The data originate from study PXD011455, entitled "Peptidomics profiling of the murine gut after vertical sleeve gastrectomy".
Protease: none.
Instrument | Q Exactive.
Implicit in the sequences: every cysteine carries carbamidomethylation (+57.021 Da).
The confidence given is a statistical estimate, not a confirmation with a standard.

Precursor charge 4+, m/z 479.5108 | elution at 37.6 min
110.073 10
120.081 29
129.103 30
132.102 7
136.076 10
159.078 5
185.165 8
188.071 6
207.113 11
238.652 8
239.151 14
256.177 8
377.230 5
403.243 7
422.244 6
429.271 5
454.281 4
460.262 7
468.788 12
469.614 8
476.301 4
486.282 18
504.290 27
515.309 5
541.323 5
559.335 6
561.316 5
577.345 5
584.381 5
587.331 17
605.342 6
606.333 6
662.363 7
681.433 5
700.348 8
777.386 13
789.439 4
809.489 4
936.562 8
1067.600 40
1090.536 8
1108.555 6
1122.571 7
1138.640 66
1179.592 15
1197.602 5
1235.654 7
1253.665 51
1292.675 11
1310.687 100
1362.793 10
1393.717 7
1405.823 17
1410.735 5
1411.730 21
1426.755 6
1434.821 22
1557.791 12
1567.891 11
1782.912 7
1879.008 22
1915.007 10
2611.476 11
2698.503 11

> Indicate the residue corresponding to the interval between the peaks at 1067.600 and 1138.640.
Taking the difference yields 71.040, in agreement with alanine (A), residue mass 71.037.

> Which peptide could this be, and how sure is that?
1. VRFTTGDAMSKRSKFAL | 0.99

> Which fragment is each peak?
120.08 is immonium F; 132.10 is y1; 239.15 is b2-NH3; 256.18 is b2; 403.24 is b3; 468.79 is y8 2+; 476.30 is a4; 486.28 is b4-H2O; 504.29 is b4; 561.32 is y10-NH3 2+; 577.35 is a5; 587.33 is b5-H2O; 605.34 is b5; 662.36 is b6; 777.39 is b7; 936.56 is y8; 1067.60 is y9; 1138.64 is y10; 1235.65 is y11-H2O; 1253.67 is y11; 1292.68 is y12-H2O; 1310.69 is y12; 1393.72 is y13-H2O; 1411.73 is y13; 1915.01 is precursor